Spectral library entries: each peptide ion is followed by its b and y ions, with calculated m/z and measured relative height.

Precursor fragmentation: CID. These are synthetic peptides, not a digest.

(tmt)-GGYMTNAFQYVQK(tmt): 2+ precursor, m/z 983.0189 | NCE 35
344.213 / 100.0 <b2>
376.276 / 48.3 <y1>
504.334 / 44.8 <y2>
507.276 / 24.1 <b3>
603.403 / 41.4 <y3>
638.317 / 37.9 <b4>
739.365 / 34.5 <b5>
766.466 / 58.6 <y4>
811.416 / 24.1 <y11(2+)>
853.408 / 51.7 <b6>
894.525 / 41.4 <y5>
924.445 / 79.3 <b7>
1041.593 / 44.8 <y6>
1071.513 / 44.8 <b8>
1112.630 / 31.0 <y7>
1199.572 / 55.2 <b9>
1226.673 / 27.6 <y8>
1327.721 / 41.4 <y9>
1362.635 / 41.4 <b10>
1458.761 / 13.8 <y10>
1461.703 / 37.9 <b11>
1589.762 / 27.6 <b12>
1621.825 / 6.9 <y11>

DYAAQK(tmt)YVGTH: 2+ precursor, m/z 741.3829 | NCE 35
257.124 / 6.0 <y2>
279.098 / 5.0 <b2>
314.146 / 22.0 <y3>
350.135 / 9.0 <b3>
413.214 / 14.0 <y4>
421.172 / 4.0 <b4>
453.748 / 6.0 <b6(2+)>
467.271 / 6.0 <y6(2+)>
531.301 / 12.0 <y7(2+)>
535.279 / 7.0 <b7(2+)>
549.230 / 8.0 <b5>
566.819 / 25.0 <y8(2+)>
576.278 / 23.0 <y5>
584.814 / 13.0 <b8(2+)>
602.338 / 36.0 <y9(2+)>
613.324 / 10.0 <b9(2+)>
663.848 / 23.0 <b10(2+)>
683.869 / 100.0 <y10(2+)>
906.488 / 35.0 <b6>
933.536 / 21.0 <y6>
1061.594 / 7.0 <y7>
1069.552 / 38.0 <b7>
1132.631 / 4.0 <y8>
1168.620 / 64.0 <b8>
1203.668 / 2.0 <y9>
1225.641 / 18.0 <b9>
1326.689 / 75.0 <b10>

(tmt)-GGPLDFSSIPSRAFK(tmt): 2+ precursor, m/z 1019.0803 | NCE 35
344.213 / 4.0 <b2>
376.276 / 5.0 <y1>
523.344 / 4.0 <y2>
524.329 / 1.0 <y7(2+)>
554.350 / 6.0 <b4>
594.381 / 6.0 <y3>
669.377 / 97.0 <b5>
684.896 / 63.0 <y10(2+)>
722.393 / 3.0 <b12(2+)>
742.409 / 3.0 <y11(2+)>
750.482 / 2.0 <y4>
757.912 / 2.0 <b13(2+)>
816.445 / 9.0 <b6>
831.446 / 7.0 <b14(2+)>
837.514 / 1.0 <y5>
847.477 / 6.0 <y13(2+)>
875.988 / 8.0 <y14(2+)>
903.477 / 6.0 <b7>
934.567 / 46.0 <y6>
990.509 / 14.0 <b8>
1047.651 / 6.0 <y7>
1103.593 / 18.0 <b9>
1134.683 / 8.0 <y8>
1221.715 / 12.0 <y9>
1368.784 / 100.0 <y10>
1443.779 / 3.0 <b12>
1483.811 / 8.0 <y11>
1514.816 / 1.0 <b13>
1661.885 / 4.0 <b14>
1693.948 / 5.0 <y13>
1750.969 / 4.0 <y14>

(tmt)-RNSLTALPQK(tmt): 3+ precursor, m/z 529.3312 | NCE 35
294.177 / 1.0 <b3(2+)>
301.197 / 39.0 <y3(2+)>
350.719 / 2.0 <b4(2+)>
357.739 / 5.0 <y4(2+)>
376.276 / 19.0 <y1>
401.243 / 6.0 <b5(2+)>
436.761 / 47.0 <b6(2+)>
443.782 / 1.0 <y6(2+)>
493.303 / 100.0 <b7(2+)>
500.314 / 40.0 <b2>
504.334 / 15.0 <y2>
541.830 / 3.0 <b8(2+)>
543.840 / 15.0 <y8(2+)>
600.861 / 5.0 <y9(2+)>
601.387 / 86.0 <y3>
605.859 / 3.0 <b9(2+)>
700.430 / 1.0 <b4>
714.471 / 15.0 <y4>
785.508 / 1.0 <y5>
801.478 / 2.0 <b5>
872.515 / 8.0 <b6>
985.599 / 14.0 <b7>

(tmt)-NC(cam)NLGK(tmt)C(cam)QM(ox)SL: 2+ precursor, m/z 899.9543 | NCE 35
344.213 / 12.5 <b1>
366.169 / 1.0 <y3>
504.244 / 11.5 <b2>
573.329 / 20.8 <b6(2+)>
591.315 / 2.1 <y8(2+)>
618.287 / 28.1 <b3>
653.344 / 19.8 <b7(2+)>
654.259 / 13.5 <y5>
717.373 / 100.0 <b8(2+)>
728.351 / 2.1 <y10(2+)>
731.371 / 34.4 <b4>
788.392 / 30.2 <b5>
790.891 / 41.7 <b9(2+)>
834.407 / 51.0 <b10(2+)>
1011.516 / 5.2 <y6>
1068.538 / 26.0 <y7>
1145.650 / 26.0 <b6>
1181.622 / 9.4 <y8>
1295.665 / 7.3 <y9>
1305.681 / 6.2 <b7>
1433.739 / 2.1 <b8>
1455.696 / 7.3 <y10>
1580.775 / 15.6 <b9>

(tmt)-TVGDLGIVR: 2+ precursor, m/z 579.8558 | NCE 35
175.119 / 4.0 <y1>
331.218 / 5.0 <b1>
430.286 / 4.0 <b2>
444.293 / 2.0 <y4>
487.308 / 2.0 <b3>
557.377 / 100.0 <y5>
602.335 / 76.0 <b4>
715.419 / 3.0 <b5>
729.425 / 5.0 <y7>
772.440 / 12.0 <b6>
828.494 / 7.0 <y8>
885.524 / 14.0 <b7>
984.593 / 10.0 <b8>

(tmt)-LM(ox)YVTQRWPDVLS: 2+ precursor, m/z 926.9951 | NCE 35
343.254 / 10.5 <b1>
569.318 / 5.3 <b7(2+)>
653.353 / 5.3 <b3>
662.358 / 10.5 <b8(2+)>
716.361 / 10.5 <y6>
752.421 / 10.5 <b4>
768.398 / 79.0 <b10(2+)>
817.932 / 26.3 <b11(2+)>
853.469 / 10.5 <b5>
872.462 / 10.5 <y7>
874.474 / 100.0 <b12(2+)>
1101.569 / 10.5 <y9>
1363.700 / 5.3 <y11>
1510.736 / 10.5 <y12>

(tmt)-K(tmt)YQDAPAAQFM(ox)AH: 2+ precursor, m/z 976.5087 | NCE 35
374.149 / 2.0 <y3>
521.218 / 4.0 <y4>
587.428 / 10.0 <b1>
616.856 / 3.0 <b7(2+)>
649.276 / 2.0 <y5>
652.374 / 5.0 <b8(2+)>
716.403 / 25.0 <b9(2+)>
720.313 / 6.0 <y6>
750.491 / 6.0 <b2>
789.938 / 32.0 <b10(2+)>
791.350 / 4.0 <y7>
863.455 / 55.0 <b11(2+)>
878.550 / 9.0 <b3>
888.403 / 17.0 <y8>
898.974 / 56.0 <b12(2+)>
959.440 / 36.0 <y9>
993.577 / 100.0 <b4>
1064.614 / 31.0 <b5>
1074.467 / 2.0 <y10>
1202.526 / 1.0 <y11>
1232.704 / 12.0 <b7>
1303.741 / 15.0 <b8>
1365.589 / 4.0 <y12>
1431.800 / 15.0 <b9>
1578.868 / 9.0 <b10>
1725.903 / 3.0 <b11>
1796.941 / 4.0 <b12>

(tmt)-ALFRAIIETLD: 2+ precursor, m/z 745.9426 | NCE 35
247.129 / 2.0 <y2>
301.207 / 5.0 <b1>
394.753 / 5.0 <b5(2+)>
414.291 / 6.0 <b2>
451.295 / 9.0 <b6(2+)>
477.219 / 1.0 <y4>
507.837 / 12.0 <b7(2+)>
539.301 / 2.0 <y9(2+)>
561.360 / 5.0 <b3>
572.358 / 67.0 <b8(2+)>
590.303 / 4.0 <y5>
622.882 / 97.0 <b9(2+)>
679.424 / 100.0 <b10(2+)>
703.387 / 6.0 <y6>
717.461 / 39.0 <b4>
774.424 / 1.0 <y7>
788.498 / 3.0 <b5>
901.582 / 10.0 <b6>
930.525 / 5.0 <y8>
1014.666 / 11.0 <b7>
1077.594 / 7.0 <y9>
1143.709 / 10.0 <b8>
1190.678 / 8.0 <y10>
1244.756 / 9.0 <b9>